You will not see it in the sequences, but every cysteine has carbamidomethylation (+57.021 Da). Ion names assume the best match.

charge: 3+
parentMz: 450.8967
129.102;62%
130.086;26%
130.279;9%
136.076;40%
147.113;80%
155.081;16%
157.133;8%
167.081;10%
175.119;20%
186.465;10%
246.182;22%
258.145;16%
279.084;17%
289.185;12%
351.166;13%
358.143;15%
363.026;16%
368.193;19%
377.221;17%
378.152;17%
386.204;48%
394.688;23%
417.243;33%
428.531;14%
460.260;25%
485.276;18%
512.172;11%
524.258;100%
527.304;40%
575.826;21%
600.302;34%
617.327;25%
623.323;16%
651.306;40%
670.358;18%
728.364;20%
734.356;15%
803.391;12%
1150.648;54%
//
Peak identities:
147.113	y(1) +K
246.182	y(2) +V
377.221	y(3) +M
524.258	y(4) +M(+15.99)
623.323	y(5) +V
258.145	b(2) +KE
386.204	b(3) +Q
485.276	b(4) +V
600.302	b(5) +D
728.364	b(6) +Q
129.102	y(1)-H2O
130.086	y(1)-NH3
460.260	y(4)-CH4SO
734.356	y(6)-NH3
368.193	b(3)-H2O
279.084	M(+15.99)M internal
378.152	VM(+15.99)M internal
Call: KEQVDQVM(+15.99)MVK 0.95
Matched intensity: 54%
Bonds covered: 9 of 10
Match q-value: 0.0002
Organism: Trichoplusia ni
Precursor neutral mass: 1349.668 Da
Stretches of unproven order: K1-E2

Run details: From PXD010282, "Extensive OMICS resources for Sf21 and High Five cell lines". Species listed for the study: Spodoptera frugiperda and Trichoplusia ni. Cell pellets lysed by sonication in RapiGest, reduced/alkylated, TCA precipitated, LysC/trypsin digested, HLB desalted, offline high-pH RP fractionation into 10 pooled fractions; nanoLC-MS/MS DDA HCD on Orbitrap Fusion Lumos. Sample conditions: strain: High Five; material: cells; extract: tryptic peptides, high pH reversed-phase prefractionated; method: MaxQuant Andromeda peak list, HCD FTMS. The digesting enzyme was trypsin. The software merged each recognised isotope cluster into one peak at charge 1.